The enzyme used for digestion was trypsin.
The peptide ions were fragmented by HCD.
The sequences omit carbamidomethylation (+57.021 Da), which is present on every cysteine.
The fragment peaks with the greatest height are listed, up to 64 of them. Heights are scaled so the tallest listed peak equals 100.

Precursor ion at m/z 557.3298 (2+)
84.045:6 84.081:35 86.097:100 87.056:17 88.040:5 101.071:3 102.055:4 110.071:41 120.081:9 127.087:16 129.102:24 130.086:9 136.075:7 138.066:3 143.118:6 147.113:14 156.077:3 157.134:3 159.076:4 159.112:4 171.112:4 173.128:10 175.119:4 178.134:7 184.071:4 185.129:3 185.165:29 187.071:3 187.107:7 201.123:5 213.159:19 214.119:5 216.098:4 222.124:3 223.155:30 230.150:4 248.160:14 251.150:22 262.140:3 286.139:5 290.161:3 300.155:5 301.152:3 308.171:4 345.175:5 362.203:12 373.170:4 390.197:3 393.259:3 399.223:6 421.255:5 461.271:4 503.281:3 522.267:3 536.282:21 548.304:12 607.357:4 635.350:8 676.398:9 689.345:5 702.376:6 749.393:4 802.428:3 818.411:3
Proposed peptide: IVVIADIQDK
ID confidence: 0.99
Close rivals: -
Monoisotopic mass: 1112.6441 Da | Mass error: +0.8 ppm | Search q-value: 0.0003
What each peak is:
| m/z | ion |
|---|---|
| 147.11 | y1 |
| 262.14 | y2 |
| 390.20 | y3 |
| 503.28 | y4 |
| 689.35 | y6 |
| 345.18 | y6++ |
| 802.43 | y7 |
| 213.16 | b2 |
| 129.10 | y1-H2O |
| 130.09 | y1-NH3 |
| 373.17 | y3-NH3 |
| 185.17 | a2 |
| 300.16 | internal-IAD |
| 399.22 | internal-VIAD |
| 84.05 | imm Q-NH3 |
| 84.08 | imm K-NH3 |
| 86.10 | imm L/I |
| 88.04 | imm D |
| 101.07 | imm Q |